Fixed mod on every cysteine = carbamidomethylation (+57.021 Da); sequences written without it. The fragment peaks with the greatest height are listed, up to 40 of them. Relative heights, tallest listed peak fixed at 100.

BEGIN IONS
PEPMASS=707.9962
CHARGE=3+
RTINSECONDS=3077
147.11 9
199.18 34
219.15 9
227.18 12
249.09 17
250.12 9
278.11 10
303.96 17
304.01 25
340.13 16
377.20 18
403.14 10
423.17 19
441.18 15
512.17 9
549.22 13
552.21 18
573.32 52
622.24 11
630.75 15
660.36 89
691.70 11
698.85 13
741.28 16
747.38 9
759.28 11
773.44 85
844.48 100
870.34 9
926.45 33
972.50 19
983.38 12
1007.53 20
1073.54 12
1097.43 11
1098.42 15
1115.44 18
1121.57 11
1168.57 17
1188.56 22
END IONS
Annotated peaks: y1 +K at 147.11, y3 +TE at 377.20, y5 +PV at 573.32, y6 +S at 660.36, y7 +I at 773.44, y8 +A at 844.48, y9 +Y at 1007.53, y10 +N at 1121.57, b7 at 759.28, b11 at 1115.44, b3-NH3 at 340.13, b4-NH3 at 441.18, b7-H2O at 741.28, b9-NH3 at 870.34, b10-H2O at 983.38, b11-H2O at 1097.43, b11-NH3 at 1098.42, internal NY-CO at 250.12, internal NY at 278.11, internal TEGD at 403.14
Peptide call: QPMTEGDAGNNYAISPVTEK (90%)
Modified residues: none; Molecular formula: C89H140N24O34S; Calculated monoisotopic mass: 2120.9684 Da; From protein: Solute carrier family 3 member 2b isoform X1 (slc3a2b, A0ACD6B586); Residues: 22-41

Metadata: Material from Danio rerio was analysed. Experimental condition: material: photoreceptor outer segments (retina); genotype: bbs1 knockout; time: adult, 5 months; extract: sucrose gradient enriched outer segments. The digesting enzyme was trypsin. The mass spectrometer used was Q Exactive HF, with HCD as the fragmentation method.